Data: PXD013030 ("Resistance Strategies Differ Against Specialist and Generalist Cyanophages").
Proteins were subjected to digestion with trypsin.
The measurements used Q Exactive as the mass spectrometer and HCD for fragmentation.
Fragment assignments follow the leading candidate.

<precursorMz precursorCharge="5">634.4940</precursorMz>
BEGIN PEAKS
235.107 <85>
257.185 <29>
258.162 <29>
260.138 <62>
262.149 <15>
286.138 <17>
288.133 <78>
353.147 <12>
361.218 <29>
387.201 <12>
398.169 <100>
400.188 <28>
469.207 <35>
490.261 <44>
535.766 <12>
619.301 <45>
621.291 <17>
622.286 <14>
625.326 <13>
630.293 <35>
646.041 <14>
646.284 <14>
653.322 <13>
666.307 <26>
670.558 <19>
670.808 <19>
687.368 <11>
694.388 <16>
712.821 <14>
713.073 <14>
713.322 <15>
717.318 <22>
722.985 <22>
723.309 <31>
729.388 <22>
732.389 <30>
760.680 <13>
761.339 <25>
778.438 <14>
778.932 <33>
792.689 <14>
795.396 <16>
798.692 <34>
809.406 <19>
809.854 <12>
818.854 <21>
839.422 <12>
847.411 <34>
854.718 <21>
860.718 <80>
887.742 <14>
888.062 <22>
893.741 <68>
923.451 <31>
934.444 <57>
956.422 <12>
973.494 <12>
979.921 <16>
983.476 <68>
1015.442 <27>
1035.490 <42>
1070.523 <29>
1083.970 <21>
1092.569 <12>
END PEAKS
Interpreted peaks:
ion	m/z
y2	262.15
y3	361.22
y4	490.26
y5	619.30
y6	732.39
y7	847.41
y8	934.44
y9	1035.49
y11²⁺	630.29
y13²⁺	761.34
y14²⁺	818.85
y17²⁺	979.92
y18²⁺	1015.44
y19²⁺	1083.97
y19³⁺	722.99
y20³⁺	760.68
y21³⁺	798.69
y22³⁺	860.72
b17³⁺	666.31
b23³⁺	893.74
y11-H2O²⁺	621.29
y14-H2O²⁺	809.85
b3-H2O	286.14
internal-TW-CO	260.14
internal-TW	288.13
internal-TWV	387.20
What it could be:
  TTTWVWNLHANAHDFDSHTSDLEEVSR (near certain)
Modified residues: none
Molecular formula: C138H198N40O47
Precursor mass error: +0.1 ppm
Backbone bonds with an ion: 18 of 26
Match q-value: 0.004
Stretches of unproven order: T1-V5, N11-H13, F15-D16, S26-R27